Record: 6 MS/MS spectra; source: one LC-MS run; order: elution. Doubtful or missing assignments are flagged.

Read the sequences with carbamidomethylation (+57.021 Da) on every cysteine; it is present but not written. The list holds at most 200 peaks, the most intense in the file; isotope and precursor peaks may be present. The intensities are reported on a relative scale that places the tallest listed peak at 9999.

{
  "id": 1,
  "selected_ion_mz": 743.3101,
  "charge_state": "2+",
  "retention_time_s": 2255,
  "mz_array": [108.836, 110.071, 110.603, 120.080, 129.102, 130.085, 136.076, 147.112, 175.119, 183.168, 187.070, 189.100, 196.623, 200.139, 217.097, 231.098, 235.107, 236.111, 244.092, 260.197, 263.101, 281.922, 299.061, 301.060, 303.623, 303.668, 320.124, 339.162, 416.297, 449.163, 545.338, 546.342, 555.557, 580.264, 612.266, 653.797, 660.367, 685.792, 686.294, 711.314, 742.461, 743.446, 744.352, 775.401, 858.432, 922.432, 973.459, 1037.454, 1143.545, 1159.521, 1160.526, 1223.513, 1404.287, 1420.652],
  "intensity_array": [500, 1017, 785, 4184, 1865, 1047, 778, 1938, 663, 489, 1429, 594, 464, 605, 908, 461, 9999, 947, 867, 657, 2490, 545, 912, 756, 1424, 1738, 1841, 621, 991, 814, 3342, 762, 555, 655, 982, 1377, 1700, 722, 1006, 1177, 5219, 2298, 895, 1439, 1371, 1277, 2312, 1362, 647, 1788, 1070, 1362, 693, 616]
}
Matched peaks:
  147.112 y1 +K
  260.197 y2 +L
  416.297 y3 +R
  545.338 y4 +E
  660.367 y5 +D
  775.401 y6 +D
  922.432 y7 +M[+15.9949]
  1037.454 y8 +D
  1223.513 y10 +GE
  612.266 y10^2+
  685.792 y11^2+ +F
  263.101 b2 +N[+0.9840]F
  320.124 b3 +G
  449.163 b4 +E
  129.102 y1-18
  130.085 y1-17
  858.432 y7-64
  973.459 y8-64
  1159.521 y10-64
  580.264 y10-64^2+
  653.797 y11-64^2+
  235.107 a2
  711.314 parent-64^2+
  187.070 int(GE)
  120.080 immonium F
  236.111 a2 M+1
  546.342 y4 M+1
  686.294 y11^2+ M+1
  1160.526 y10-64 M+1
Candidates:
* N[+0.9840]FGEDM[+15.9949]DDERLK, probability 98%
Calculated monoisotopic mass: 1484.6089 Da; Mass error: -2.2 ppm; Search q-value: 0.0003

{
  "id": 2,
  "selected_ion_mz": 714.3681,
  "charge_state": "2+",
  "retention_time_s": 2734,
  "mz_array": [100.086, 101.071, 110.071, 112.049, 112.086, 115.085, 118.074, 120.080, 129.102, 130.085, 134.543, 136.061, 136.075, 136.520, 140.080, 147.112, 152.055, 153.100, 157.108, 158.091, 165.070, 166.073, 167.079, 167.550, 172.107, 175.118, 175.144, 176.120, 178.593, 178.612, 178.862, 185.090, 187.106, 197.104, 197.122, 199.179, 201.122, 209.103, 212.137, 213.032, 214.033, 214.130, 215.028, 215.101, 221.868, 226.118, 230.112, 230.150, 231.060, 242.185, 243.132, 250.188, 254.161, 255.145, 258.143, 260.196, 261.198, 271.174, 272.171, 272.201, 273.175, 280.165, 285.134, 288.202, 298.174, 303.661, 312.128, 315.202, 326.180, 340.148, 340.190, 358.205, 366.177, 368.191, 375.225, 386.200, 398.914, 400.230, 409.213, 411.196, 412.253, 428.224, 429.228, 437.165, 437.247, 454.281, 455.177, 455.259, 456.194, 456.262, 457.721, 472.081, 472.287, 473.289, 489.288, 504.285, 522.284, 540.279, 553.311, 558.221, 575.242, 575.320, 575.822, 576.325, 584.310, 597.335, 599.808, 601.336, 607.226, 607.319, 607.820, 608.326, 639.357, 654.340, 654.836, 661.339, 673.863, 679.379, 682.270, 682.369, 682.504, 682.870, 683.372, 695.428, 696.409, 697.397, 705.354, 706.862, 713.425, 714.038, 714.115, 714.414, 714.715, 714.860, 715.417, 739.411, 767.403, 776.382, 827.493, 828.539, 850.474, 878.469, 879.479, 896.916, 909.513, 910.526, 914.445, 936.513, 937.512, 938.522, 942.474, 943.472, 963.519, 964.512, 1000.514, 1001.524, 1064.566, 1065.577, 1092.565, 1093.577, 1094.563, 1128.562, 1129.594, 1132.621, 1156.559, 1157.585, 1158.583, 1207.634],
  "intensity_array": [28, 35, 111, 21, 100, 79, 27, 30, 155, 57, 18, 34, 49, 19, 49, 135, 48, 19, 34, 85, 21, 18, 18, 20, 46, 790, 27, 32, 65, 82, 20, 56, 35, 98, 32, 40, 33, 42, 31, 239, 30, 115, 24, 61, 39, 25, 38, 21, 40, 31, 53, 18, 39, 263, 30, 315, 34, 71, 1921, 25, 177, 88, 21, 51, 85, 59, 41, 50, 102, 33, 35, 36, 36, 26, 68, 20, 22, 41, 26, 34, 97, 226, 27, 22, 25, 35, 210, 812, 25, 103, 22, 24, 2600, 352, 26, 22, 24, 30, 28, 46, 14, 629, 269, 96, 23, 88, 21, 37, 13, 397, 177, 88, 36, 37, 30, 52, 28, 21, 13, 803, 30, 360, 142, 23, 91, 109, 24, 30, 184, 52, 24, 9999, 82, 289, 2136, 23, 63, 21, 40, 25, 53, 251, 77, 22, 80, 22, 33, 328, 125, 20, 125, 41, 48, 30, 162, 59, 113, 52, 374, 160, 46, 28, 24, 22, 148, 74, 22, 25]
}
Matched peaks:
  175.118 y1 +R
  272.171 y2 +P
  661.339 y5 +M[+15.9949]IE
  1000.514 y8 +PLE
  607.319 y10^2+ +GR
  215.101 b2 +VN[+0.9840]
  428.224 b4 +GR
  767.403 b7 +PLE
  914.445 b8 +M[+15.9949]
  457.721 b8^2+
  1156.559 b10 +IE
  157.108 y1-18
  158.091 y1-17
  254.161 y2-18
  255.145 y2-17
  597.335 y5-64
  936.513 y8-64
  575.320 y10-64^2+
  411.196 b4-17
  963.519 b9-64
  1092.565 b10-64
  187.106 a2
  400.230 a4
  739.411 a7
  1128.562 a10
  682.369 parent-64^2+
  705.354 parent-18^2+
  112.086 immonium R-17
  176.120 y1 M+1
  273.175 y2 M+1
  429.228 b4 M+1
  575.822 y10-64^2+ M+1
  576.325 y10-64^2+ M+2
  607.820 y10^2+ M+1
  608.326 y10^2+ M+2
  682.870 parent-64^2+ M+1
  683.372 parent-64^2+ M+2
  937.512 y8-64 M+1
  938.522 y8-64 M+2
  1001.524 y8 M+1
  1093.577 b10-64 M+1
Candidates:
* VN[+0.9840]GRPLEM[+15.9949]IEPR, probability 95%
Calculated monoisotopic mass: 1426.7238 Da; Mass error: -1.5 ppm; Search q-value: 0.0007; Protein match: Small ribosomal subunit protein uS9 (RPS16, P62249)

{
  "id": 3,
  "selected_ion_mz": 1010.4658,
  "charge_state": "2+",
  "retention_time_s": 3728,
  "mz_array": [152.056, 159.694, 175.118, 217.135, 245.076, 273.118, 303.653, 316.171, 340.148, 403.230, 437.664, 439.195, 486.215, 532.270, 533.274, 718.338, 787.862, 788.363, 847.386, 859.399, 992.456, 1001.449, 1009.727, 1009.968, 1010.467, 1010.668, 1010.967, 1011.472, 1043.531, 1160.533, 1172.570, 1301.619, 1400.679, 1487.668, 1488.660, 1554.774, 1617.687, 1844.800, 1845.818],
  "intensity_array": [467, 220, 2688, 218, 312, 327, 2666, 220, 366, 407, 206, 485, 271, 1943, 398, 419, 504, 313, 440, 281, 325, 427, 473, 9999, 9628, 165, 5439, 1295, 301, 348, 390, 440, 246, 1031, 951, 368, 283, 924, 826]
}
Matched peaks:
  175.118 y1 +R
  403.230 y3 +LD
  532.270 y4 +E
  718.338 y6 +AD
  847.386 y7 +E
  1160.533 y10 +ALE
  787.862 y13^2+ +REE
  316.171 b3 +MLA
  859.399 b7
  1043.531 b9 +AL
  1172.570 b10 +E
  1301.619 b11 +E
  1487.668 b13 +AD
  1844.800 b16 +ELD
  273.118 y2-17
  217.135 a2
  1001.449 parent-17^2+
  1009.968 parent^2+
  245.076 int(DE)
  533.274 y4 M+1
  788.363 y13^2+ M+1
  1010.467 parent^2+ M+1
  1010.967 parent^2+ M+2
  1011.472 parent^2+ M+3
  1488.660 b13 M+1
  1845.818 b16 M+1
Candidates:
* MLAEREEALEEADELDR as its M+1 isotope, probability 99%
Calculated monoisotopic mass: 2017.9262 Da; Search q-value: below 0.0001; Protein match: Nucleolar protein 12 (NOL12, Q9UGY1)

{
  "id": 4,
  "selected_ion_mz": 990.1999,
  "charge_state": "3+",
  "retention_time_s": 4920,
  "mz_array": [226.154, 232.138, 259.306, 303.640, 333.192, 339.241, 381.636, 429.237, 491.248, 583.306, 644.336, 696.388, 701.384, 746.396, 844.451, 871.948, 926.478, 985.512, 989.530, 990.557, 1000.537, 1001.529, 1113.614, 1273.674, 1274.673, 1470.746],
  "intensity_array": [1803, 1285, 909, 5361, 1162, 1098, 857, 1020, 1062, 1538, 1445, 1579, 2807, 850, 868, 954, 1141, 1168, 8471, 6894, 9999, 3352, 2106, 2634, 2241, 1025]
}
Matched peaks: none made
Candidates: unassigned

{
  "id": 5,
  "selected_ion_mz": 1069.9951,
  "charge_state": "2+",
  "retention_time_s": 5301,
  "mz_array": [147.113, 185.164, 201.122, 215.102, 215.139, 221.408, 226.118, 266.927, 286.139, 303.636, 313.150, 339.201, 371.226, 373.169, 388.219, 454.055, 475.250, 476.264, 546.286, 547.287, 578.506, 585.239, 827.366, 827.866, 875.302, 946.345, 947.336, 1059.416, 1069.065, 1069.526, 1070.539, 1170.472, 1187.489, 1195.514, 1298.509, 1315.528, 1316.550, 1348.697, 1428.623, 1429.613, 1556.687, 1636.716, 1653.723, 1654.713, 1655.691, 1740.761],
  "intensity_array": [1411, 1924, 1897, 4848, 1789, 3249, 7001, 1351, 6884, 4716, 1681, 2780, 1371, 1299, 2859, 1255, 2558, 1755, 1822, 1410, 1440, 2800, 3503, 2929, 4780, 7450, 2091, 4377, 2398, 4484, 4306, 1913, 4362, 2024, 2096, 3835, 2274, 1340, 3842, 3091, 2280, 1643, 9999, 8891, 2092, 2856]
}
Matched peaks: none made
Candidates: unknown

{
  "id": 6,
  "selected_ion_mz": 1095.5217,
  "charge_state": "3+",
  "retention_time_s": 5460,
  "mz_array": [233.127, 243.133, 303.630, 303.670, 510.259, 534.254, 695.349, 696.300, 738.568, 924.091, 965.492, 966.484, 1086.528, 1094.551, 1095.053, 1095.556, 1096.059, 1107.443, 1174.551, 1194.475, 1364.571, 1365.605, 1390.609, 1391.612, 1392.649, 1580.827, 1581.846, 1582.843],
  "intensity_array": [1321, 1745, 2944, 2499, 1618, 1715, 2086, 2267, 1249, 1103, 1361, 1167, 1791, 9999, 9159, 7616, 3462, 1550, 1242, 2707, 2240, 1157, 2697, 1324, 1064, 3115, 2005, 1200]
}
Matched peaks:
  534.254 y5
  1107.443 y10
  1194.475 y11 +S
  1364.571 y13 +GI
  1392.649 y26^2+
  965.492 b9
  1174.551 b11-17
Candidates:
* ISDAITHLNPENVTDVSLGISSNEQDQGSDK as its M+1 isotope, probability 60%

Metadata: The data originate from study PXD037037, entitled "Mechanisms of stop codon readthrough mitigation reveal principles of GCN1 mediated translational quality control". Species listed for the study: Caenorhabditis elegans and Homo sapiens. Proteolysis was carried out with trypsin. The instrument was Q Exactive HF, and the fragmentation method was HCD.